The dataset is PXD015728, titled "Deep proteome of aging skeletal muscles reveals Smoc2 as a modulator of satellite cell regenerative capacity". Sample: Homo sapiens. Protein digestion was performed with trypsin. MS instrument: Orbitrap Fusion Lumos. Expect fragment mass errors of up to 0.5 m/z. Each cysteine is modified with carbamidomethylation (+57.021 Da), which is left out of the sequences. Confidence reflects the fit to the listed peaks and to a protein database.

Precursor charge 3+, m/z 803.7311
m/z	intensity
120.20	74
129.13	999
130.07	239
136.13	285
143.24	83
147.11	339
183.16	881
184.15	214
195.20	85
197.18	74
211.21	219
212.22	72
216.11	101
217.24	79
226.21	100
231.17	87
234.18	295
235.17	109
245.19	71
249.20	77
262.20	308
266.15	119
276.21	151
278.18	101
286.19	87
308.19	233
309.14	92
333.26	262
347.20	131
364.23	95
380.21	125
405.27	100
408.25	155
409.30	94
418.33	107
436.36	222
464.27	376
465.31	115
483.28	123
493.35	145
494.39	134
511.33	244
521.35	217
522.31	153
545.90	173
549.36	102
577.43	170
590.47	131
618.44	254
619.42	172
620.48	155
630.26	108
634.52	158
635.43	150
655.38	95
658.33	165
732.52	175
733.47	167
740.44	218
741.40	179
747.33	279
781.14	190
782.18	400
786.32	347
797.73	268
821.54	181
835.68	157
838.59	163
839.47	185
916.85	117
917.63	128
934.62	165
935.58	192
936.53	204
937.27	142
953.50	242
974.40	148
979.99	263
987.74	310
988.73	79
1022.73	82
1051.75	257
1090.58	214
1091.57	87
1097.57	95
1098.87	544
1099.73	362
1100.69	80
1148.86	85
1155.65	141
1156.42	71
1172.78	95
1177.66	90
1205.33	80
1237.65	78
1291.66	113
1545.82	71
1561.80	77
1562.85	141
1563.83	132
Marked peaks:
147.11,y1+
262.20,y2+
333.26,y3+
464.27,y4+
577.43,y5+
740.44,y6+
839.47,y7+
953.50,y8+
1090.58,y9+
545.90,y9++
1177.66,y10+
1291.66,y11+
987.74,y16++
1051.75,y17++
747.33,y18+++
1148.86,y19++
308.19,b3+
436.36,b4+
549.36,b5+
786.32,b13++
835.68,b14++
129.13,y1-H2O+
245.19,y2-NH3+
936.53,y8-NH3+
418.33,b4-H2O+
143.24,a2+
797.73,parent-H2O+++
136.13,Y immonium
465.31,y4+ isotope
1091.57,y9+ isotope
ID: LGHKLEYNYNSHNVYIMADK
Probability: 0.90
Formula: C108H161N29O32S | Source protein: Green fluorescent protein (GFP, P42212) | Protein positions: 137-156 | Taxon: Aequorea victoria | Neutral mass: 2408.171 Da | Cleavage: one end was not made by the enzyme | Order taken from the database: E6-Y9